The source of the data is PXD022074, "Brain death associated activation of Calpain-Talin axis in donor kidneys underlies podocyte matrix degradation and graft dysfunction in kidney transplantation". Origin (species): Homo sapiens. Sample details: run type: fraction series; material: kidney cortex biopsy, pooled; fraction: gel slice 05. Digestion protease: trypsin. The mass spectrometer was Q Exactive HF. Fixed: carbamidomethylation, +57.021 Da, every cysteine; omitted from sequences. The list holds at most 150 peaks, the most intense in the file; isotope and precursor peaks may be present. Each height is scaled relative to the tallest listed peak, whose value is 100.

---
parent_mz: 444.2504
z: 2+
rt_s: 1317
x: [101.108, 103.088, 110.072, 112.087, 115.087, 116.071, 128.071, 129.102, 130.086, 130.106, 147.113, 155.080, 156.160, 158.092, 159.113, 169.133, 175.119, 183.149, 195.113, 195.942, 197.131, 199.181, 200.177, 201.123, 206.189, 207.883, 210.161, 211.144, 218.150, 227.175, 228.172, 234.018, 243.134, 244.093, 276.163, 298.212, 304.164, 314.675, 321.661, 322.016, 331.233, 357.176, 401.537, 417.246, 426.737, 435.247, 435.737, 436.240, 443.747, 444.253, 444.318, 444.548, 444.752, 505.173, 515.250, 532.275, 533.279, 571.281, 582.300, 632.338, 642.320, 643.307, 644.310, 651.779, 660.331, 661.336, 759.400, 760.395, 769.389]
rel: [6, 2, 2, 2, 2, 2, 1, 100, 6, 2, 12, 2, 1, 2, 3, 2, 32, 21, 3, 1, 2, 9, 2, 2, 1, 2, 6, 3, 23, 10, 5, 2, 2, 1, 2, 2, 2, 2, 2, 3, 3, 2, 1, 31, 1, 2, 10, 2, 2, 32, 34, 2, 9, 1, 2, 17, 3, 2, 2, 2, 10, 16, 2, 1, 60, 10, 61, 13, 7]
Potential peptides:
* KVQDLER 0.99
Chemical formula: C37H66N12O13 | Calculated monoisotopic mass: 886.4872 Da | Precursor error: -1.1 ppm | Share of listed intensity explained: 53% | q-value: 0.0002 | From protein: Angiotensin-converting enzyme (ACE, P12821) | Taxon: Homo sapiens | Neutral mass: 886.486 Da | Residues whose order the peaks leave open: none
Matched peaks:
759.40  y6
660.33  y5
444.25  prec++
175.12  y1
417.25  y3
532.28  y4
643.31  y5-NH3
435.74  prec-NH3++
661.34  y5 M+1
642.32  y5-H2O
444.75  prec++ M+1
101.11  a1
210.16  b2-H2O
228.17  b2
211.14  b2-NH3
533.28  y4 M+1
158.09  y1-NH3
200.18  a2
112.09  imm. R-NH3
436.24  prec-NH3++ M+1
644.31  y5-NH3 M+1
515.25  y4-NH3
321.66  y5-H2O++
357.18  int QDL
243.13  int LE
304.16  y2
435.25  prec-H2O++
244.09  int QD